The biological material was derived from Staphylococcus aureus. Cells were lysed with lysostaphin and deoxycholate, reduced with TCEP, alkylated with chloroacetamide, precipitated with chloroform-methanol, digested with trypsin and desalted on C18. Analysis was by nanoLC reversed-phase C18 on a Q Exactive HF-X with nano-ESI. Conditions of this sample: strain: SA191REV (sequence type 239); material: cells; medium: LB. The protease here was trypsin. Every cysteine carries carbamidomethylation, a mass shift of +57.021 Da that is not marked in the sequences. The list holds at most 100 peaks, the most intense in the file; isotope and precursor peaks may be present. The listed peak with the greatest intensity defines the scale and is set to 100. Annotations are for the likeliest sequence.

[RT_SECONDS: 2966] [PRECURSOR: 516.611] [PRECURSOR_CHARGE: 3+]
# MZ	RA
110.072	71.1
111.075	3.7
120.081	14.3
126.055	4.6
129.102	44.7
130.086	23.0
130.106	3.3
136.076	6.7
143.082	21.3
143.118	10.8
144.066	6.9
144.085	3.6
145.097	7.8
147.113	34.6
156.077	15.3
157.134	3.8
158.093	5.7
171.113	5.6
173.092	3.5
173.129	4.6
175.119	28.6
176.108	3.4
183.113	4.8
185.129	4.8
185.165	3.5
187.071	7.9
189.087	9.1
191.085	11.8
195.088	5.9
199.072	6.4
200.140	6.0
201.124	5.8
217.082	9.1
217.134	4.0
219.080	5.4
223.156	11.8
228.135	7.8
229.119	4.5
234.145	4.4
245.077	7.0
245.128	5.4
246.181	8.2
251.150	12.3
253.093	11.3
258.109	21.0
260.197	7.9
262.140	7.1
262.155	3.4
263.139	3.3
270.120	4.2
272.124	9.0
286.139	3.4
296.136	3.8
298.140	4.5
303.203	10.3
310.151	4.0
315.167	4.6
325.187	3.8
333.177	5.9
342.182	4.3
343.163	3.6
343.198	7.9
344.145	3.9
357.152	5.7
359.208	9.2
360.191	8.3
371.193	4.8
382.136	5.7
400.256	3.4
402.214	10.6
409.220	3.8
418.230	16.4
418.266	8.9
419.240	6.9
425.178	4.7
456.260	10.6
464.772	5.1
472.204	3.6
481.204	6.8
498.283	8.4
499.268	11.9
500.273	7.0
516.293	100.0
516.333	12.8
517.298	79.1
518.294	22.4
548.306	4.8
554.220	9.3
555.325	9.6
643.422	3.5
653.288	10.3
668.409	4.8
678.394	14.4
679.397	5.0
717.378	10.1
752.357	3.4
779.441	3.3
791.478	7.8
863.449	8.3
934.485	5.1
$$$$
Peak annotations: 147.113 y1; 260.197 y2; 418.266 y4; 555.325 y5; 668.409 y6; 173.092 b2; 310.151 b3; 425.178 b4; 554.220 b5; 653.288 b6; 752.357 b7; 129.102 y1-18; 130.086 y1-17; 400.256 y4-18; 201.124 y4-17(2+); 779.441 y7-17; 145.097 a2; 296.136 internal HGT; 344.145 internal DEV; 382.136 internal HDE; 409.220 internal LHGT; 481.204 internal HDEV; 110.072 immonium H; 111.075 immonium H isotope; 130.106 y1-18 isotope
Candidates: {"TAHDEVVQLHGTLK": "99%"}
PTMs: none | Chemical formula: C67H110N20O22 | Calculated monoisotopic mass: 1546.8104 Da | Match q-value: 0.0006 | From protein: Fumarate hydratase class II (fumC, P64172) | Position in protein: 267-280 | Taxon: Staphylococcus aureus | Neutral mass: 1546.811 Da | Stretches of unproven order: T1-A2, G11-T12